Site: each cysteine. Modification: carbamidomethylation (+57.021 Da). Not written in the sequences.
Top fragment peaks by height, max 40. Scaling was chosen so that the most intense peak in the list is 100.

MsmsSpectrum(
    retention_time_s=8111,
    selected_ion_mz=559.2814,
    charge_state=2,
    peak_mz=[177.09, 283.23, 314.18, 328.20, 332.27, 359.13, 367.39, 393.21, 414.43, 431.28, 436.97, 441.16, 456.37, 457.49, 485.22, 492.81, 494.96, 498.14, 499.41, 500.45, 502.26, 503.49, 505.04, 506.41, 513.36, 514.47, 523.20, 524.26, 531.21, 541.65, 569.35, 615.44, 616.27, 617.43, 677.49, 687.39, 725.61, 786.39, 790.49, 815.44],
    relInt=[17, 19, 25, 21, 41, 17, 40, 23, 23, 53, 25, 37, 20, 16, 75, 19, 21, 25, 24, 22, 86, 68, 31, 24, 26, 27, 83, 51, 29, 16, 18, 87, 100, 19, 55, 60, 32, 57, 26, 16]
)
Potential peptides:
- (ac)-MESLLAVQGQ | very strong
Modified residues: acetylation on the N-terminus
Monoisotopic mass: 1116.5485 Da
Explained intensity: 42%
Bonds covered: 5 of 9
Protein: Probable proteasome subunit beta type-4 (SPAC31A2.04c, Q09720)
Location: 1-10
Species: Schizosaccharomyces pombe
Precursor neutral mass: 1116.548 Da
Order not shown by the fragments: M1-E2, S3-L4, Q8-Q10
Marked peaks: 314.18 = y3-H2O; 332.27 = y3; 431.28 = y4; 485.22 = b4-H2O; 502.26 = y5; 615.44 = y6; 616.27 = b5; 617.43 = b5 iso1; 687.39 = b6; 786.39 = b7; 815.44 = y8

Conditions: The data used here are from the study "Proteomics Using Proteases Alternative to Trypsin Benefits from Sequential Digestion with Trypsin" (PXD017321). Organism of origin: Schizosaccharomyces pombe OY26. Sample details: strain: oy26; material: whole cell lysate; extract: in-gel digest with AspN. The sample was digested using Asp-N. Mass spectrometer: LTQ Orbitrap Elite. Fragmentation method: CID. Fragment m/z values are accurate only to about 0.5.